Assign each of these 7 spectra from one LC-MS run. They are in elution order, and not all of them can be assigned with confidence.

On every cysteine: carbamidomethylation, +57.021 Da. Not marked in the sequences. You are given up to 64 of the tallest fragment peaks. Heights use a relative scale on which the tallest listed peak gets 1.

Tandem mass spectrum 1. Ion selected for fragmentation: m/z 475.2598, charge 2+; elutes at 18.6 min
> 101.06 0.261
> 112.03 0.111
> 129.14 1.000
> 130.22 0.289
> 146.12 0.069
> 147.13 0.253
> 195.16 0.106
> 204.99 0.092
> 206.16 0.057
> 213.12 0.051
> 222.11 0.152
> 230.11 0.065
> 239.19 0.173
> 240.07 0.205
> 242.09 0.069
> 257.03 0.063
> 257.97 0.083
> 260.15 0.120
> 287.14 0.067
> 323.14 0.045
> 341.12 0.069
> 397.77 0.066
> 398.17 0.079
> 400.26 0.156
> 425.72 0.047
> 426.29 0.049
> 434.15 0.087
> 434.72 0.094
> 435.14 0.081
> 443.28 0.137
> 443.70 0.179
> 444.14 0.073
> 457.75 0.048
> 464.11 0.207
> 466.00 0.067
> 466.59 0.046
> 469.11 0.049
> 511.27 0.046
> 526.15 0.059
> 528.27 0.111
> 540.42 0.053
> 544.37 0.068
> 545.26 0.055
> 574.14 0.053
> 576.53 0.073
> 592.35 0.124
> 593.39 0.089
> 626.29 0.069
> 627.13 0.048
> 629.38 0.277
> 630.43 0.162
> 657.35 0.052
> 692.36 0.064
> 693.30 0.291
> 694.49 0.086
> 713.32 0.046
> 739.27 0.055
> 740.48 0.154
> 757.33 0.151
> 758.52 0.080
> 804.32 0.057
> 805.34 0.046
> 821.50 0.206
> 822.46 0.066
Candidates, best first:
- KQTQGM[+15.9949]IK	99%
Fragment ions: 129.14 (y(1)-H2O) | 693.30 (y(6)) | 101.06 (a(1)) | 147.13 (y(1)) | 464.11 (y(4)) | 821.50 (y(7)) | 240.07 (b(2)-NH3) | 239.19 (b(2)-H2O) | 592.35 (y(5)) | 260.15 (y(2)) | 694.49 (y(6) 13C) | 242.09 (y(2)-H2O) | 341.12 (b(3)-NH3) | 822.46 (y(7) 13C) | 257.03 (b(2)) | 804.32 (y(7)-NH3)

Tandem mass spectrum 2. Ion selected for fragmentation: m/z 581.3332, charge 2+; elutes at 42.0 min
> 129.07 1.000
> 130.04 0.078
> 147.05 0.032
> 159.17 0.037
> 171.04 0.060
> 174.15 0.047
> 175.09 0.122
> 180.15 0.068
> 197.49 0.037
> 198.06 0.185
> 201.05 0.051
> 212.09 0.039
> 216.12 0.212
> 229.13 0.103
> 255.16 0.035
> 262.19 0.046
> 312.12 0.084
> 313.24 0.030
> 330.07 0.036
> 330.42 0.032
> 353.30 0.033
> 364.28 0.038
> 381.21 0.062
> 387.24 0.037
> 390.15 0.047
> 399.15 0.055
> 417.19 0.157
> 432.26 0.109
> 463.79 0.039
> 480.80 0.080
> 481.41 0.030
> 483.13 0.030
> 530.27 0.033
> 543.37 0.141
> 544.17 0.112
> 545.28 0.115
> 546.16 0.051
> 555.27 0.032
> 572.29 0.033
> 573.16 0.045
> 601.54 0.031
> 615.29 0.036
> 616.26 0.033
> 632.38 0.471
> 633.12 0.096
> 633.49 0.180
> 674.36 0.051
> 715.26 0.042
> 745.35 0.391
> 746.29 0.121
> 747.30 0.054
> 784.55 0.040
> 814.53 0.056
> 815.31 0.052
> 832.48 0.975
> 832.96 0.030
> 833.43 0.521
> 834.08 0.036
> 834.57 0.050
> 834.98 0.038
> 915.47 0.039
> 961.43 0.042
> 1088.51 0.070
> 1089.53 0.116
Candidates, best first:
- SISSLGSIGKGR	50%
Fragment ions: 632.38 (b(7)) | 745.35 (b(8)) | 417.19 (y(4)) | 175.09 (y(1)) | 746.29 (b(8) 13C) | 545.28 (b(6)) | 399.15 (y(4)-H2O) | 546.16 (b(6) 13C) | 201.05 (b(2)) | 674.36 (y(7)) | 961.43 (y(10)) | 530.27 (y(5)) | 572.29 (precursor-H2O++) | 481.41 (y(10)++)

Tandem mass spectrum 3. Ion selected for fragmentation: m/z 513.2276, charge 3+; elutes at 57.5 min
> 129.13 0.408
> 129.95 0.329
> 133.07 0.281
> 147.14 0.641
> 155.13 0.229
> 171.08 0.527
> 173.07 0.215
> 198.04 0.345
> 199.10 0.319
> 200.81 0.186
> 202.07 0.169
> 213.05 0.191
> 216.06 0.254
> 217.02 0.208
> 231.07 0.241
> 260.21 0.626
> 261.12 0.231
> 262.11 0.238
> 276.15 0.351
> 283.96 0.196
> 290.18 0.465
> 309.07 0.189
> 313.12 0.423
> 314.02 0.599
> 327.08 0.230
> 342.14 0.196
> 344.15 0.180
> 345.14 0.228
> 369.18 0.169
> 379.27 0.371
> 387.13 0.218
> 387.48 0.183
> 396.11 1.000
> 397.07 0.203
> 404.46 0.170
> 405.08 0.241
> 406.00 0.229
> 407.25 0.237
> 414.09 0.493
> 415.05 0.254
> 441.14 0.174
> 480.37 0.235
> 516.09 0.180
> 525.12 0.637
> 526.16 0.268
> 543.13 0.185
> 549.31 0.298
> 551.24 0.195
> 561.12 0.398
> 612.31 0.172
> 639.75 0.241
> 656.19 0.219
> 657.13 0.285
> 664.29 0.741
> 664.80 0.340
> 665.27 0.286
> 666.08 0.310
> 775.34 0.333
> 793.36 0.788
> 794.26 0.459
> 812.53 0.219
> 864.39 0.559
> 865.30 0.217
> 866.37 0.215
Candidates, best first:
- ESNTELAEDCEIK	99%
Fragment ions: 793.36 (y(6)) | 664.29 (y(5)) | 147.14 (y(1)) | 260.21 (y(2)) | 864.39 (y(7)) | 794.26 (y(6) 13C) | 313.12 (b(3)-H2O) | 129.13 (y(1)-H2O) | 561.12 (b(5)) | 549.31 (y(4)) | 639.75 (b(11)++) | 865.30 (y(7) 13C)

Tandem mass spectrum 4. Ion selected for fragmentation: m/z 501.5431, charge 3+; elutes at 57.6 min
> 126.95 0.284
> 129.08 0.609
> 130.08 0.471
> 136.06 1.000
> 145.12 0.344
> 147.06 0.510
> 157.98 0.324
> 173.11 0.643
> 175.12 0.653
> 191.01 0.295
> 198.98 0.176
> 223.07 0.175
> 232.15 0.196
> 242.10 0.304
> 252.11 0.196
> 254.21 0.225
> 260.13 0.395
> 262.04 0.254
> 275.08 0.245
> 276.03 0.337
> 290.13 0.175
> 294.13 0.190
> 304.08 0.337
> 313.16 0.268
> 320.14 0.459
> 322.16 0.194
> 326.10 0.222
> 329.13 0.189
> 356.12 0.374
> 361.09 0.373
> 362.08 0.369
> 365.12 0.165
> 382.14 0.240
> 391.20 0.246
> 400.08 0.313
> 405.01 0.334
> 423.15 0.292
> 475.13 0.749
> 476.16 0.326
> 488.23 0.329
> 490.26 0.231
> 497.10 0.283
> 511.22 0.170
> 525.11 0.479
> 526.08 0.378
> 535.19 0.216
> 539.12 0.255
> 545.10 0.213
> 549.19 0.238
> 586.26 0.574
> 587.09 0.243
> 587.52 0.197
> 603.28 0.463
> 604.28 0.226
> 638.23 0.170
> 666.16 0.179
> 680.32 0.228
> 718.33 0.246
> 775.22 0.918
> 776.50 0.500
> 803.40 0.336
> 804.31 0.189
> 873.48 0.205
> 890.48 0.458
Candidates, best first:
- DGSYSAFGDQNGER	99%
Fragment ions: 136.06 (Y immonium) | 775.22 (y(7)) | 475.13 (y(4)) | 175.12 (y(1)) | 173.11 (b(2)) | 603.28 (y(5)) | 260.13 (b(3)) | 361.09 (y(3)) | 145.12 (a(2)) | 304.08 (y(2)) | 476.16 (y(4) 13C) | 423.15 (b(4)) | 497.10 (y(9)++) | 718.33 (y(6)) | 604.28 (y(5) 13C) | 232.15 (a(3)) | 666.16 (y(12)++) | 365.12 (b(7)++)

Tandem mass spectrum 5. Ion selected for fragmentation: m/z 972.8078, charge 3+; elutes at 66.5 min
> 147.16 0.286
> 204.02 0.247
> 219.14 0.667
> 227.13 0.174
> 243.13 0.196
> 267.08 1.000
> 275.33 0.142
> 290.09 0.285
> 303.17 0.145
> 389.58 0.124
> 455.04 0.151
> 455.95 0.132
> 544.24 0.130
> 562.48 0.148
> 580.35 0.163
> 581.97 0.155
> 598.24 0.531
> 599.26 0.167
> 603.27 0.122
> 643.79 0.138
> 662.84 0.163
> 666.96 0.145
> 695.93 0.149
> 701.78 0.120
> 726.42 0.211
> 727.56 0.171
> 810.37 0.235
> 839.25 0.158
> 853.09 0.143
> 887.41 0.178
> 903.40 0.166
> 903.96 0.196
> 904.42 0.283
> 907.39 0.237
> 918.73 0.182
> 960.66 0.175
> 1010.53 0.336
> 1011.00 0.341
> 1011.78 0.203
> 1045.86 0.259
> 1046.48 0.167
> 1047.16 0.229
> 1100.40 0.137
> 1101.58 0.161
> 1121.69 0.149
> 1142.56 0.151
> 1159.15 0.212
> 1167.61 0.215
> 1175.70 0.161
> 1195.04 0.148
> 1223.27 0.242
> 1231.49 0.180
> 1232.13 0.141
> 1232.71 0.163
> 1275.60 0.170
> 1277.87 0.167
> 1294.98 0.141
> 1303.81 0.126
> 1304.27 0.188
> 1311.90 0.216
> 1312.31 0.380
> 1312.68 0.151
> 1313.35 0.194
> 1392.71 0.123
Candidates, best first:
- YMCENQATISSKLQTCCDKPLLKK	90%
Fragment ions: 267.08 (a(2)) | 598.24 (y(5)) | 1011.00 (y(17)++) | 147.16 (y(1)) | 1045.86 (y(18)++) | 1311.90 (y(22)++) | 726.42 (y(6)) | 903.96 (y(15)++) | 1231.49 (y(21)++) | 599.26 (y(5) 13C) | 580.35 (y(5)-H2O) | 455.04 (b(3)) | 695.93 (y(11)++) | 275.33 (y(2))

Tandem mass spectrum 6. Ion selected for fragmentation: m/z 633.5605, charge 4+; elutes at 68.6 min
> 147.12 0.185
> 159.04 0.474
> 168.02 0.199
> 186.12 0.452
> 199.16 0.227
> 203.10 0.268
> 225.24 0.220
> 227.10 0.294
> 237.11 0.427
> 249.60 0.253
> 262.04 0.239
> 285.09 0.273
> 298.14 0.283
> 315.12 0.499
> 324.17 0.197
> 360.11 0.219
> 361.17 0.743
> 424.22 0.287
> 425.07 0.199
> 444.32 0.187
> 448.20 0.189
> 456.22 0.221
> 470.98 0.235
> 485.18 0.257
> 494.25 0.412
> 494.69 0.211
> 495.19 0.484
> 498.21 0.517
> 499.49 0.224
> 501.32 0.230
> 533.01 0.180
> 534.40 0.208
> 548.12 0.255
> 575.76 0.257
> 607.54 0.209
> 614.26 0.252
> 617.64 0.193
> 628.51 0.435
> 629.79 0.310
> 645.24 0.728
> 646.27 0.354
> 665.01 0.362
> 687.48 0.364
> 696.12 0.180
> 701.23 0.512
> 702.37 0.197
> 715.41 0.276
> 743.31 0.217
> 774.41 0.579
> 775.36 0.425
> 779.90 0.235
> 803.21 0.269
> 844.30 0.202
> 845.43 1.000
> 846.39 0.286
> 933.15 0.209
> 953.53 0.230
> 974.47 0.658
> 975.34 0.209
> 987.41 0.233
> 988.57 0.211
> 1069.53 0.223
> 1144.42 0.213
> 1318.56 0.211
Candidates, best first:
- GKWKKPFDPENTEEAEFHVDK	99%
Fragment ions: 845.43 (y(7)) | 361.17 (y(3)) | 645.24 (y(5)) | 974.47 (y(8)) | 774.41 (y(6)) | 498.21 (y(4)) | 315.12 (b(5)++) | 159.04 (W immonium) | 186.12 (b(2)) | 628.51 (b(5)) | 494.25 (b(8)++) | 646.27 (y(5) 13C) | 846.39 (y(7) 13C) | 249.60 (y(4)++) | 262.04 (y(2)) | 987.41 (b(8)) | 1318.56 (y(11)) | 607.54 (b(10)++) | 975.34 (y(8) 13C) | 844.30 (b(14)++) | 168.02 (b(2)-H2O) | 147.12 (y(1))

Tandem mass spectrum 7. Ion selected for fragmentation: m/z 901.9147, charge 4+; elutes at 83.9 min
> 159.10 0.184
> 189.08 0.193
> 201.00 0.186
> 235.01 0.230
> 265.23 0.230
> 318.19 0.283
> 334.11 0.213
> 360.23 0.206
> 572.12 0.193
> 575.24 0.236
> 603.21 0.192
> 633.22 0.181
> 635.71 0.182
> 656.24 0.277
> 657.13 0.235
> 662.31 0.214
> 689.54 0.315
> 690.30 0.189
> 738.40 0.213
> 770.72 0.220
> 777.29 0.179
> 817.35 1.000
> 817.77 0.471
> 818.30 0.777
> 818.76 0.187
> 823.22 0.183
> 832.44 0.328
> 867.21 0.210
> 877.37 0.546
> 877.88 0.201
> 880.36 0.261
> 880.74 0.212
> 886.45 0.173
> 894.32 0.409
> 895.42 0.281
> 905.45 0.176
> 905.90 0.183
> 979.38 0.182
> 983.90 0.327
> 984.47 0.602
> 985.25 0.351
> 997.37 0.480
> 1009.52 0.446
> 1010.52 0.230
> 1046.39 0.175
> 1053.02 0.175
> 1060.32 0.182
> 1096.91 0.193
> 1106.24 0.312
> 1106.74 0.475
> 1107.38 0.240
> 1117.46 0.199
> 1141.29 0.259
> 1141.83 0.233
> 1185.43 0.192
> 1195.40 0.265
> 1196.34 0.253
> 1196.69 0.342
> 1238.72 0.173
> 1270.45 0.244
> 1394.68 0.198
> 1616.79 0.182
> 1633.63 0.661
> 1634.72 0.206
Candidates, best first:
- TSELSVKSCESDAPFPVHPGTPECCTKEGLER	90%
Fragment ions: 817.35 (y(14)++) | 1633.63 (y(14)) | 832.44 (y(7) or b(8)) | 983.90 (y(17)++) | 1106.24 (y(19)++) | 318.19 (b(3)) | 1141.83 (y(20)++) | 662.31 (b(12)++) | 1634.72 (y(14) 13C) | 1394.68 (b(13)) | 189.08 (b(2)) | 1096.91 (y(29)+++ or y(19)-H2O++) | 603.21 (y(5)) | 1616.79 (y(14)-NH3)

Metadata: organism=Mus musculus. Proteins were digested with trypsin. Fragment masses are of low resolution, good to about 0.5 m/z.